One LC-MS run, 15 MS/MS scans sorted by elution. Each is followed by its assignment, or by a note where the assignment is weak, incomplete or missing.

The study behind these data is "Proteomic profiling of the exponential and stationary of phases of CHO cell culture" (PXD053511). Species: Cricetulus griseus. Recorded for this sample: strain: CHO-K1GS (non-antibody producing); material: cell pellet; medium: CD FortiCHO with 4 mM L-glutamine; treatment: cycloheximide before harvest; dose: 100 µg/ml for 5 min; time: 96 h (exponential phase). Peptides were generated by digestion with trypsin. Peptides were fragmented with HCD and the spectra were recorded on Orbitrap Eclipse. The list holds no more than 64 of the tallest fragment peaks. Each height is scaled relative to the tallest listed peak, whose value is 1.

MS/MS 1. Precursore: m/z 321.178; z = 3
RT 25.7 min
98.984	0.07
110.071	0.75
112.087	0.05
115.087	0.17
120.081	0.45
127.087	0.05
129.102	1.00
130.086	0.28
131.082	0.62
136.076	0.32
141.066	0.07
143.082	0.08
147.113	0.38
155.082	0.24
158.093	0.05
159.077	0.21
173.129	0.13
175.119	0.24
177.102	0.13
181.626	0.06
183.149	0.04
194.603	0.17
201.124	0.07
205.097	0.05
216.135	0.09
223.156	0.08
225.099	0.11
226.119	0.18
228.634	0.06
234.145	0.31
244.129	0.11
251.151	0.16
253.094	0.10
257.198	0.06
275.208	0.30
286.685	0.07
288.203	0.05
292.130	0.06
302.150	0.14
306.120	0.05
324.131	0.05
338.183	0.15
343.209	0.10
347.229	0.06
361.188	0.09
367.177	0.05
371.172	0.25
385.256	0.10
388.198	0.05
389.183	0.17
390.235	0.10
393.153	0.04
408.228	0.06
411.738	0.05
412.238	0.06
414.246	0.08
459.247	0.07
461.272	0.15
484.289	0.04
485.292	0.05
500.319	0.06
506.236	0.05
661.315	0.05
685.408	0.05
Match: no confident match
Precursor neutral mass: 960.512 Da

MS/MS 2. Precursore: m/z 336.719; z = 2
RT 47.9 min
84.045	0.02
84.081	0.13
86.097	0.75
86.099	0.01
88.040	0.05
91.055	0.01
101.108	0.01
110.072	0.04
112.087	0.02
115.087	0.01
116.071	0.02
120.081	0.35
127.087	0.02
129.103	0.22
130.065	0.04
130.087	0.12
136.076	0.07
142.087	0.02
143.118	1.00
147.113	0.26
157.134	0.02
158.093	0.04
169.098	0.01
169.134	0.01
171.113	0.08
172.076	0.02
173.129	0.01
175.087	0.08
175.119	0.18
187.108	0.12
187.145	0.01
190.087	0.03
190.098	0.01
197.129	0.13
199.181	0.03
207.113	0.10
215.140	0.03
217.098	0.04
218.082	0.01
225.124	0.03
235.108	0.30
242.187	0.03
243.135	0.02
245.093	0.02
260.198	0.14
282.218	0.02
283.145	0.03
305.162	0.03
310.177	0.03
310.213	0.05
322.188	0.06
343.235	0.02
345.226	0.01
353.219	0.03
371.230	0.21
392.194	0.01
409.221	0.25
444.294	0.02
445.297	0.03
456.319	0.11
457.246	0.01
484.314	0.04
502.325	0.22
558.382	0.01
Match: unidentified
Precursor neutral mass: 671.423 Da

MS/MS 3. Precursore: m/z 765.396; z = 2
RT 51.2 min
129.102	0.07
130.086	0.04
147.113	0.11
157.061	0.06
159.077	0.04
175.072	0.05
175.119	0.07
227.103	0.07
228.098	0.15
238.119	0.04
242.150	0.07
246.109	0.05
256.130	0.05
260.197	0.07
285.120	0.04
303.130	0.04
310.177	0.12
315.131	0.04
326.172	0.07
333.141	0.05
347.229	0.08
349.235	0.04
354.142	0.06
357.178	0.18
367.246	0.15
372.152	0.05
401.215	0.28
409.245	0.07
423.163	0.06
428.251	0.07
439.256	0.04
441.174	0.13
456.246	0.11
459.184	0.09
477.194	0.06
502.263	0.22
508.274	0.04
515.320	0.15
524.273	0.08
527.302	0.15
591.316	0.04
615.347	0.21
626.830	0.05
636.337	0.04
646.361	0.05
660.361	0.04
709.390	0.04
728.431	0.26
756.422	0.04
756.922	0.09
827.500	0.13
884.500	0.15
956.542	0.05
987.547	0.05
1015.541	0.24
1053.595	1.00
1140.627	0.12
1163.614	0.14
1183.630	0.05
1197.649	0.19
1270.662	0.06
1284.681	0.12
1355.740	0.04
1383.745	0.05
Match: no reliable match
Precursor neutral mass: 1528.777 Da
Seems to contain ions of: LPRPPPPEMPASLK [z=2] - 147.11 -> y(1), 260.20 -> y(2), 347.23 -> y(3), 367.25 -> b(3), 515.32 -> y(5), 646.36 -> y(6), 884.50 -> b(8), 1015.54 -> b(9), 1163.61 -> y(11), 1183.63 -> b(11), 1270.66 -> b(12), 1383.75 -> b(13)

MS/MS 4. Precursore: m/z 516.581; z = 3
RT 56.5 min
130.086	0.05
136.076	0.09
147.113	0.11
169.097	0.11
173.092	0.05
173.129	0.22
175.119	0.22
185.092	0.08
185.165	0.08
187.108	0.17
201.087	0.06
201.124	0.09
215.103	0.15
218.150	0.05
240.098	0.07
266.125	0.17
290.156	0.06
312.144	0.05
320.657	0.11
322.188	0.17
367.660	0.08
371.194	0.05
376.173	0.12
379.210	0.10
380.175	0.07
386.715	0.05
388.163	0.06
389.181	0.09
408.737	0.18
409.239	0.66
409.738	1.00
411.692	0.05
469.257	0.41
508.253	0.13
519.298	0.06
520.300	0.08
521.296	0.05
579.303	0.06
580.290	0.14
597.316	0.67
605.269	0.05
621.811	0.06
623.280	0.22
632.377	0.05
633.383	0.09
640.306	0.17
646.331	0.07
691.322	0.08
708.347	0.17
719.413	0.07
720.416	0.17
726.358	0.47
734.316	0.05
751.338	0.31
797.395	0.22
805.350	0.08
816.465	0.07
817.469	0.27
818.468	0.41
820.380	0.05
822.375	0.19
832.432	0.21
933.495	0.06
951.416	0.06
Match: no reliable match
Precursor neutral mass: 1546.721 Da

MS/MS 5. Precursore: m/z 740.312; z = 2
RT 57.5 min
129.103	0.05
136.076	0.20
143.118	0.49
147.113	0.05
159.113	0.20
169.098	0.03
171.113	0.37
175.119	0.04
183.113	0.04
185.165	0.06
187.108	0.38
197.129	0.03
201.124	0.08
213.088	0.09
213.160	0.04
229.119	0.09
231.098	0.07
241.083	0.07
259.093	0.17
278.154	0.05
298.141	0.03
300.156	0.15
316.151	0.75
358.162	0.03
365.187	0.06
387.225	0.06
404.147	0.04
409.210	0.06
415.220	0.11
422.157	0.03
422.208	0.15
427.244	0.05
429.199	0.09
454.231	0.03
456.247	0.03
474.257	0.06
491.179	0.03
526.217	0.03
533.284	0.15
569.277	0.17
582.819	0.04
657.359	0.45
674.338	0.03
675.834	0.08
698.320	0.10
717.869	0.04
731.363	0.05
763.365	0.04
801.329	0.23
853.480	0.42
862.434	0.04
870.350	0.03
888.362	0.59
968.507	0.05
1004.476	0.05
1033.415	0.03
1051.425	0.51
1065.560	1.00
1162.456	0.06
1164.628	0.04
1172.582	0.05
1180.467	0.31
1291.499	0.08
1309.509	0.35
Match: no peptide assigned
Precursor neutral mass: 1478.609 Da
Seems to contain ions of: SVEVPDPVPAGEVGK [z=2] - 147.11 -> y(1), 187.11 -> b(2), 316.15 -> b(3), 415.22 -> b(4), 657.36 -> y(7), 853.48 -> y(9), 968.51 -> y(10), 1065.56 -> y(11), 1164.63 -> y(12)

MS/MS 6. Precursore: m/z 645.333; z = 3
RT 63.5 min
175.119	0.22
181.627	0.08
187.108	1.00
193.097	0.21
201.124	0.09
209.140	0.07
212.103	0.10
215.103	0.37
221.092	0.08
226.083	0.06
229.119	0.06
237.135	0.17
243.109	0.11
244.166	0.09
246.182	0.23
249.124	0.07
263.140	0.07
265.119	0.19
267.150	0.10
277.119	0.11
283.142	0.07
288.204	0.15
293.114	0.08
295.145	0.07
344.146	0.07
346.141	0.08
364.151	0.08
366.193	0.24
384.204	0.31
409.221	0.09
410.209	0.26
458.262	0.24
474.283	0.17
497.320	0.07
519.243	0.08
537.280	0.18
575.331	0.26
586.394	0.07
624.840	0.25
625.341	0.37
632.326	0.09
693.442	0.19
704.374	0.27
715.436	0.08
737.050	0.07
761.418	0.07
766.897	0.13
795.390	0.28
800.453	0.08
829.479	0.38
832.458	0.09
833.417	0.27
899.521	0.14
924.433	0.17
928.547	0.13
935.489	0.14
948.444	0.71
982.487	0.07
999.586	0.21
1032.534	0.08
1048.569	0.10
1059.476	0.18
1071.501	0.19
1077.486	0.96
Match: unassigned
Precursor neutral mass: 1932.977 Da
Seems to contain ions of: GYFEYIEENK [z=2] - 221.09 -> b(2), 519.24 -> y(4), 632.33 -> y(5), 795.39 -> y(6), 924.43 -> y(7), 1071.50 -> y(8)

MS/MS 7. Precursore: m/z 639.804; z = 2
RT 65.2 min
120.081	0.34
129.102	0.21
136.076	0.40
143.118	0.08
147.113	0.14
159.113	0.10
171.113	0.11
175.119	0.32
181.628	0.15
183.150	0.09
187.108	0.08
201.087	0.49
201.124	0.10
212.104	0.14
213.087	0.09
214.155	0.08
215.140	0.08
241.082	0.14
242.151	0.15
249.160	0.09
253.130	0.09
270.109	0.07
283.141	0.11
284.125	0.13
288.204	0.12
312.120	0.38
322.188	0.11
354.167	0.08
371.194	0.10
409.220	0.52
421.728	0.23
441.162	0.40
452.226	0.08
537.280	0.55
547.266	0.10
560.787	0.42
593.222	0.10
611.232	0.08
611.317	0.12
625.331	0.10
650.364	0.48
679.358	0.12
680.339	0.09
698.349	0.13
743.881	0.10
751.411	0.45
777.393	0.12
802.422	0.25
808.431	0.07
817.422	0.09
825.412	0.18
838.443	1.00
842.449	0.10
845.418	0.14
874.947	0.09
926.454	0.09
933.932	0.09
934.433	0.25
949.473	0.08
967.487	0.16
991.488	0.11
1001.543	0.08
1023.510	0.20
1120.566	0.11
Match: unassigned
Precursor neutral mass: 1277.593 Da

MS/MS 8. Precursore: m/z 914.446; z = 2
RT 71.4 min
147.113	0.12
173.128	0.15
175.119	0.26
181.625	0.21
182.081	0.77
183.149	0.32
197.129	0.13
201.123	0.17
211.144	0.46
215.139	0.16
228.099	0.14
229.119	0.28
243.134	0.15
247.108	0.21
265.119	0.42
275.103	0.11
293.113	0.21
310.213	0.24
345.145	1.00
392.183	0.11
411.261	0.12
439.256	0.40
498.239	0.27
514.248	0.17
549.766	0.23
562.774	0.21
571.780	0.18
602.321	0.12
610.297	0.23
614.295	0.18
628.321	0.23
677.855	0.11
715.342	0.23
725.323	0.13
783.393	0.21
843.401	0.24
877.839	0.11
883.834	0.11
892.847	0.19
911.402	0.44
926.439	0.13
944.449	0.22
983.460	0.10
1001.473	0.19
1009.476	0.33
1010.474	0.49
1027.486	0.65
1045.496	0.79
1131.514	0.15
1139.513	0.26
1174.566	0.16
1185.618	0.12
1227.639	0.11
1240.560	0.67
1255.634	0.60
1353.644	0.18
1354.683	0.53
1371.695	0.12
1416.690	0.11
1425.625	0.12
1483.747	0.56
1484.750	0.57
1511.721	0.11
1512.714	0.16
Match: QDTEAAAIMSSSFQTLK
Match probability: 30%
Close rivals: none found
Precursor neutral mass: 1826.877 Da
Assignments: 147.11 -> y(1), 677.86 -> y(13)++, 1483.75 -> y(14), 1484.75 -> y(14) M+1

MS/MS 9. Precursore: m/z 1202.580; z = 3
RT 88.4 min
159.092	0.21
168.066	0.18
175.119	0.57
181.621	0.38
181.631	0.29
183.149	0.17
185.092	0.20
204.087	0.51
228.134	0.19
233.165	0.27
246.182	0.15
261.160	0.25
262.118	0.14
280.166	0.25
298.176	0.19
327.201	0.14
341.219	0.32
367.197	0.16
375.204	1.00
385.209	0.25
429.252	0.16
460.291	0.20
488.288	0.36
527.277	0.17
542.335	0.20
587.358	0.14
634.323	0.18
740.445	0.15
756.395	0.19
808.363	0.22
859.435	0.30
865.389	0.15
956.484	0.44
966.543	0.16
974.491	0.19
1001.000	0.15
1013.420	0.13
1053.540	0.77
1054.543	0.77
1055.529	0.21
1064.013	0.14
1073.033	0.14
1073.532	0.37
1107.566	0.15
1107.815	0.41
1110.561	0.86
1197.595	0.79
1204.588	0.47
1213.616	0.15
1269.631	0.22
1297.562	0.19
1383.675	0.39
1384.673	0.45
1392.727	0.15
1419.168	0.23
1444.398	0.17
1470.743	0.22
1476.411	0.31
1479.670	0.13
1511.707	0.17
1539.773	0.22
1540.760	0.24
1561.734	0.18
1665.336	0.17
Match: not identified
Precursor neutral mass: 3604.718 Da

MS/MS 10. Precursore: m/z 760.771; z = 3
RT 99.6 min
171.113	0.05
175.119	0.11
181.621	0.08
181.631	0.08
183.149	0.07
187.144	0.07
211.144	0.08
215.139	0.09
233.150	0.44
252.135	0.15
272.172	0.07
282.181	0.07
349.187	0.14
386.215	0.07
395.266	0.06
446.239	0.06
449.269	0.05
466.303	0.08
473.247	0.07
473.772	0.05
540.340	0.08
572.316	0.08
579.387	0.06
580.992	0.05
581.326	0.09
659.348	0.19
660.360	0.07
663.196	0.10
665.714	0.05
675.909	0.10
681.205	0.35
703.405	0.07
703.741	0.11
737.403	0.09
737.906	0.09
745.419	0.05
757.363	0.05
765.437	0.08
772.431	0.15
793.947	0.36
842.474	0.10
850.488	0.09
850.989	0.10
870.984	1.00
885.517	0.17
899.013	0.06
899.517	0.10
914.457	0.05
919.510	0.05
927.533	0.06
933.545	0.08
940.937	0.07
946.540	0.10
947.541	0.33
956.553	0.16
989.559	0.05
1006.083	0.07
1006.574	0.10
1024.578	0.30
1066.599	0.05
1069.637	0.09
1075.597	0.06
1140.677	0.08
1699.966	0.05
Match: unidentified
Precursor neutral mass: 2279.291 Da

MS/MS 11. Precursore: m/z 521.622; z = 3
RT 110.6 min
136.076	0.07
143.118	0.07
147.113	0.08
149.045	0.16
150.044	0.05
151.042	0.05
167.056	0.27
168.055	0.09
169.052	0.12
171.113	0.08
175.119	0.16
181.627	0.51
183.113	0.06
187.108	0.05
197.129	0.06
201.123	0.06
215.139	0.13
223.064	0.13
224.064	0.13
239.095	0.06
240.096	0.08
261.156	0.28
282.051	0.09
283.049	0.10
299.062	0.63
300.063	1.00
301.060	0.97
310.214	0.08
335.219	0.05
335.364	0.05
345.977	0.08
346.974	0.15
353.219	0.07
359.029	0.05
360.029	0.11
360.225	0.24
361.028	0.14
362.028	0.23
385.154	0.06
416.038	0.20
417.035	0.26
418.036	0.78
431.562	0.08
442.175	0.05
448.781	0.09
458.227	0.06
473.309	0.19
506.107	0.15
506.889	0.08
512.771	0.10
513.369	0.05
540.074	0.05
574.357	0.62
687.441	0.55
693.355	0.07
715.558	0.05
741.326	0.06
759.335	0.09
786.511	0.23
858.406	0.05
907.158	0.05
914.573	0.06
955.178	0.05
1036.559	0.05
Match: none found
Precursor neutral mass: 1561.844 Da

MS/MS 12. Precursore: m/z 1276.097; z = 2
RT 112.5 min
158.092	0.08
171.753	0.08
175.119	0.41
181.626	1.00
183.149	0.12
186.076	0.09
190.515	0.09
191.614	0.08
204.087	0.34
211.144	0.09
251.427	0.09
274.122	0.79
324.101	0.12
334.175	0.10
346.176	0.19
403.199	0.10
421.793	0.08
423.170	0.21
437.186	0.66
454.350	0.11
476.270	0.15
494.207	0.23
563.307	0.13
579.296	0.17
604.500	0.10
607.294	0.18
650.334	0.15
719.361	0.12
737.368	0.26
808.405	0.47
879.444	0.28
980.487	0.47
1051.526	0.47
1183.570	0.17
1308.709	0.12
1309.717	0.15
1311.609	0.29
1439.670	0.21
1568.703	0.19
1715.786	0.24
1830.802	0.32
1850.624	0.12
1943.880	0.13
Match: unidentified
Precursor neutral mass: 2550.179 Da

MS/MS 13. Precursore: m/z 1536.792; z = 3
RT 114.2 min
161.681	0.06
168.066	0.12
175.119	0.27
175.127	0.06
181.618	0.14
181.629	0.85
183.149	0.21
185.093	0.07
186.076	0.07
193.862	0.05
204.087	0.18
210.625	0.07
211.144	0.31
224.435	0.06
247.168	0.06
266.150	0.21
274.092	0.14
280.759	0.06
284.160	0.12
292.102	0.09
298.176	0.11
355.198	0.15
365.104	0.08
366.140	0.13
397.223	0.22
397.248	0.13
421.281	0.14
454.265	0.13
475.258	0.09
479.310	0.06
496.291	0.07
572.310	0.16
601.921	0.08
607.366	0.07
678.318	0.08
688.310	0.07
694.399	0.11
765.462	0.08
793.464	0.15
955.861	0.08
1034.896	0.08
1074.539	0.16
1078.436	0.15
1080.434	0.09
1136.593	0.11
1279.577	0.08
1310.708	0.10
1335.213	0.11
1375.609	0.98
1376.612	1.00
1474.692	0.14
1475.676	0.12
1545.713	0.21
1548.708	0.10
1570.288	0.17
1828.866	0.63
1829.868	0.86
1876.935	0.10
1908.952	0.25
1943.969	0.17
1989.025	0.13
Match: no confident match
Precursor neutral mass: 4607.354 Da

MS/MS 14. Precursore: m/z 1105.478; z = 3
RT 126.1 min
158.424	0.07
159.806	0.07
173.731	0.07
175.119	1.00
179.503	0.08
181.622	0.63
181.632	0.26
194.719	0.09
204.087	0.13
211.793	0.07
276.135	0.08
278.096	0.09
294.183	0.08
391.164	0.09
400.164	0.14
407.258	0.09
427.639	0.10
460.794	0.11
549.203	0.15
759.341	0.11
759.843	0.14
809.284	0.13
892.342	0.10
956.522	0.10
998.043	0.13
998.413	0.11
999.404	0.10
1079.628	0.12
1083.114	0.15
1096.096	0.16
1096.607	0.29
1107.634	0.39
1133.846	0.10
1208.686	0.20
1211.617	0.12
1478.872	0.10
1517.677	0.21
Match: no peptide assigned
Precursor neutral mass: 3313.412 Da

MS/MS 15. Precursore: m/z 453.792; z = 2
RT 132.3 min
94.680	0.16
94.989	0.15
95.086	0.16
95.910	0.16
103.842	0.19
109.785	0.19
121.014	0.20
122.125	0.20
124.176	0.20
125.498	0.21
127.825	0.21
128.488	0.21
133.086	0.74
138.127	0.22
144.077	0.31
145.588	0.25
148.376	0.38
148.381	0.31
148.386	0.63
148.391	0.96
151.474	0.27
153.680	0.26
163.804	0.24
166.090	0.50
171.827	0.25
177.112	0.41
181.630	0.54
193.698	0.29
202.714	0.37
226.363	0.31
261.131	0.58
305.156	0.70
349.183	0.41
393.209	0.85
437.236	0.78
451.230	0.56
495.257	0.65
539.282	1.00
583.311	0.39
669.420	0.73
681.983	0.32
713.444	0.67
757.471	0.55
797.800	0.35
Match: not identified
Precursor neutral mass: 905.569 Da